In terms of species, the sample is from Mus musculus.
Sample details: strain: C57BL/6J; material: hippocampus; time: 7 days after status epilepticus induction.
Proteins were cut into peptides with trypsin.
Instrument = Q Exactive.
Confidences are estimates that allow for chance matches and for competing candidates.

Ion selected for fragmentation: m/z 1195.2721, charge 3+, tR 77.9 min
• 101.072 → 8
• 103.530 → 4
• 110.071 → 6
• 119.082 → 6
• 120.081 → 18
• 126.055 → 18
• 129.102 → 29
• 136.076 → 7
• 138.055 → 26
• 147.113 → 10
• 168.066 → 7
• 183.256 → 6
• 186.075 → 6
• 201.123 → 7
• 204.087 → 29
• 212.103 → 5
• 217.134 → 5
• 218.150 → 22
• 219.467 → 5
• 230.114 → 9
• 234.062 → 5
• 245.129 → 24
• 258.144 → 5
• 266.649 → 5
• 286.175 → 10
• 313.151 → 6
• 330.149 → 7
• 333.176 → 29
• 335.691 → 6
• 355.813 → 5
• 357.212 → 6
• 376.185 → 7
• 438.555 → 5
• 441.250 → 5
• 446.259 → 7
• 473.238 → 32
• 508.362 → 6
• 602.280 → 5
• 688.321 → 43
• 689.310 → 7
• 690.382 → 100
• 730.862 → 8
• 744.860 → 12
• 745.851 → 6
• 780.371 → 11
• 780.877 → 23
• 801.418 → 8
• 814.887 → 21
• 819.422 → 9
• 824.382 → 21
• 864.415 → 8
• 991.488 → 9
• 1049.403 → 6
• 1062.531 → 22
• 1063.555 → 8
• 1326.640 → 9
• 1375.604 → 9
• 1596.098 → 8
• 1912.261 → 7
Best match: VKVENHYDFQDIASVVALTQTYATAEPFIDAK
ID confidence: high, 90%
Modified residues: none | Precursor error: +1.7 ppm | Bonds covered: 11 of 31 | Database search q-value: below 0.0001 | From protein: Synapsin-2 (Syn2, Q64332) | Protein positions: 281-312 | Species: Mus musculus | Measured neutral mass: 3582.794 Da | Residues the ladder does not order: V1-D11, S14-Q20, T21-Y22, A23-A25, P27-F28
Peaks accounted for: y(1) = 147.113; y(2) = 218.150; y(3) = 333.176; y(4) = 446.259; y(6) = 690.382; y(7) = 819.422; y(10) = 1062.531; y(12) = 1326.640; b(11) = 1375.604; b(11) 2+ = 688.321; b(12) 2+ = 744.860; b(13) 2+ = 780.371; y(1)-H2O = 129.102; y(2)-NH3 = 201.123; y(7)-H2O = 801.418; b(14)-H2O 2+ = 814.887; b(15)-H2O 2+ = 864.415; TQ-H2O internal = 212.103; PF-CO internal = 217.134; TQ internal = 230.114; PF internal = 245.129; ASV internal = 258.144; SVV internal = 286.175; KVE internal = 357.212; FID internal = 376.185; PFID internal = 473.238; imm Q = 101.072; imm H = 110.071; imm F = 120.081; imm Y = 136.076